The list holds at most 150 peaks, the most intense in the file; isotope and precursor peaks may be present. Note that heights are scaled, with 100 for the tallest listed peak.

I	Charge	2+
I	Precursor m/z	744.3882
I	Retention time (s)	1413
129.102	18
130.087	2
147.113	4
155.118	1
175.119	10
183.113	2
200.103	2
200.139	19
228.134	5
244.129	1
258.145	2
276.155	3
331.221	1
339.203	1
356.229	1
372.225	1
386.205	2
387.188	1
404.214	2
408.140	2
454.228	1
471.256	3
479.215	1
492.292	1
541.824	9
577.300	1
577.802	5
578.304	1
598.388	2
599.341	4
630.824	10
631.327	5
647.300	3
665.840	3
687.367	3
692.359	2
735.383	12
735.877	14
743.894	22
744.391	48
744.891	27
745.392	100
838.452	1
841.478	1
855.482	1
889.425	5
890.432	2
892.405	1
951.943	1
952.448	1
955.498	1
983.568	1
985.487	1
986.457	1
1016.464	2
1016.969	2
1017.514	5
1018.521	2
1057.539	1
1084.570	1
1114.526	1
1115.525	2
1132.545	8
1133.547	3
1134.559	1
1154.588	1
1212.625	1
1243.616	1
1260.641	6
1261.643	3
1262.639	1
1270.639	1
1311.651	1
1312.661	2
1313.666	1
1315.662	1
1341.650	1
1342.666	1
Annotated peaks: 147.113 y_1 +K | 276.155 y_2 +E | 404.214 y_3 +Q | 647.300 y_5 +NE | 889.425 y_7 +LE | 1017.514 y_8 +K | 1132.545 y_9 +D | 1260.641 y_10 +K | 630.824 y_10²⁺ | 687.367 y_11²⁺ +I | 228.134 b_2 +NI | 356.229 b_3 +K | 471.256 b_4 +D | 841.478 b_7 +KLE | 1084.570 b_9 +NE | 1212.625 b_10 +Q | 129.102 y_1-H2O | 130.087 y_1-NH3 | 258.145 y_2-H2O | 386.205 y_3-H2O | 387.188 y_3-NH3 | 1115.525 y_9-NH3 | 1243.616 y_10-NH3 | 339.203 b_3-NH3 | 454.228 b_4-NH3 | 200.139 a_2 | 735.383 p-H2O²⁺ | 735.877 p-NH3²⁺ | 744.391 p²⁺ | 244.129 KD internal | 372.225 KDK internal | 631.327 y_10²⁺ 13C | 744.891 p²⁺ 13C | 890.432 y_7 13C | 1018.521 y_8 13C | 1133.547 y_9 13C | 1134.559 y_9 13C2 | 1261.643 y_10 13C | 1262.639 y_10 13C2
Candidates: {"NIKDKLENEQEK": "99%"}
Mods: none | Elemental formula: C62H106N18O24 | Calculated mass: 1486.7627 Da | Error: -0.6 ppm | Bonds covered: 9 of 11 | Protein match: PHD finger protein 14 (Phf14, Q9D4H9) | Organism: Mus musculus

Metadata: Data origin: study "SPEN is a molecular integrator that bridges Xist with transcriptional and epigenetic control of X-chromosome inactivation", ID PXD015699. The sample originates from Mus musculus. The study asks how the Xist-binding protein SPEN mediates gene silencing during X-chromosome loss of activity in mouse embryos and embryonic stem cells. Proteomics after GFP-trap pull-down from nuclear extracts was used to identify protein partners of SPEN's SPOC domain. Sample conditions: material: nuclear extract; extract: GFP-trap immunoprecipitate. The digest was prepared with trypsin. Data were collected with HCD fragmentation on Q Exactive HF-X.